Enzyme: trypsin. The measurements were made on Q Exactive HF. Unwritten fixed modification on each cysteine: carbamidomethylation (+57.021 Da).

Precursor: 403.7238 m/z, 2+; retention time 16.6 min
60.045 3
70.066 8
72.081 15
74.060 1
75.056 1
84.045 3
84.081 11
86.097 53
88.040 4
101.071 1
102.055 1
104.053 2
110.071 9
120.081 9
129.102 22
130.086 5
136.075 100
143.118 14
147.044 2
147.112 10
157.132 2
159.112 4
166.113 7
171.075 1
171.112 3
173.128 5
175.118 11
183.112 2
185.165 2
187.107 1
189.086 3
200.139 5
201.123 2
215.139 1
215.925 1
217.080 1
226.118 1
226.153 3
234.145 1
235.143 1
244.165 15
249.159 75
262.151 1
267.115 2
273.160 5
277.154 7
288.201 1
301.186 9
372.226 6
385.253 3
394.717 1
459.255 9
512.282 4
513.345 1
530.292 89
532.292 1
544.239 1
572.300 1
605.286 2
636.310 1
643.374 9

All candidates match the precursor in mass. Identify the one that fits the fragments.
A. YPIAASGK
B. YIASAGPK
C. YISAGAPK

B, that is, YIASAGPK. Matched b and y ions stand at 2 for A, 8 for B and 6 for C.

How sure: high, 99%
Peaks accounted for: 60.045 Imm-S | 70.066 Imm-P | 84.081 Imm-K-NH3 | 86.097 Imm-L/I | 129.102 y1-H2O | 130.086 y1-NH3 | 136.075 Imm-Y | 147.112 y1 | 226.118 int(AGP) | 226.153 y2-H2O | 244.165 y2 | 249.159 a2 | 277.154 b2 | 301.186 y3 | 372.226 y4 | 394.717 parent-H2O²⁺ | 459.255 y5 | 512.282 y6-H2O | 530.292 y6 | 643.374 y7